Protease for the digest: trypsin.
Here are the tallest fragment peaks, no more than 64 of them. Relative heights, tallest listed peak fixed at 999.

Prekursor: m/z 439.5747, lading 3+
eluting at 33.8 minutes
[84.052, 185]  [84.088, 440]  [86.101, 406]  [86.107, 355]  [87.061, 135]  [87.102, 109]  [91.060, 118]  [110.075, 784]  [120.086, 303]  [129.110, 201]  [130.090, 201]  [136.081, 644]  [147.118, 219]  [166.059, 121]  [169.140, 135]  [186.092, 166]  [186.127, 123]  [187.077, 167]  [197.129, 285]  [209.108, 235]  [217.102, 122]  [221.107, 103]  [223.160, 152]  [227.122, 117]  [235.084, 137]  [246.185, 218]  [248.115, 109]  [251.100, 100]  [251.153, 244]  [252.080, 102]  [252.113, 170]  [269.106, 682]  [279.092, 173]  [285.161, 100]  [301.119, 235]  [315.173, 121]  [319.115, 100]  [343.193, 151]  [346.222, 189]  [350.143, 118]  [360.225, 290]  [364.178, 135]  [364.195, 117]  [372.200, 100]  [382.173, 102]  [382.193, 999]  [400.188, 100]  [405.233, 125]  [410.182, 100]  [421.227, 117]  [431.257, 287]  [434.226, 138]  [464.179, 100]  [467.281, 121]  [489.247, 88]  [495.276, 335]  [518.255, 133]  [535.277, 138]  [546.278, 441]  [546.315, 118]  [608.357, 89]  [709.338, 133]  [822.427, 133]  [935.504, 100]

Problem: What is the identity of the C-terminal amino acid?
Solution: Lysine (K).

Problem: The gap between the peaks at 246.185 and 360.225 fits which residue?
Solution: The two peaks differ by 114.040; this matches asparagine (N), residue mass 114.043.

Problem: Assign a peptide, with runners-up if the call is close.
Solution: {"LMHLLYDANVK": "99%"}

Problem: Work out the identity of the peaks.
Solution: 130.090: y1-NH3, 147.118: y1, 227.122: b2-H2O, 246.185: y2, 301.119: internal-DAN, 343.193: y3-NH3, 360.225: y3, 364.178: b3-H2O, 382.193: b3, 400.188: internal-DANV, 431.257: y4, 464.179: internal-YDAN, 467.281: a4, 495.276: b4, 546.278: y5, 608.357: b5, 709.338: y6, 822.427: y7, 935.504: y8

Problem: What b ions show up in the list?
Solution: b3, b4 and b5.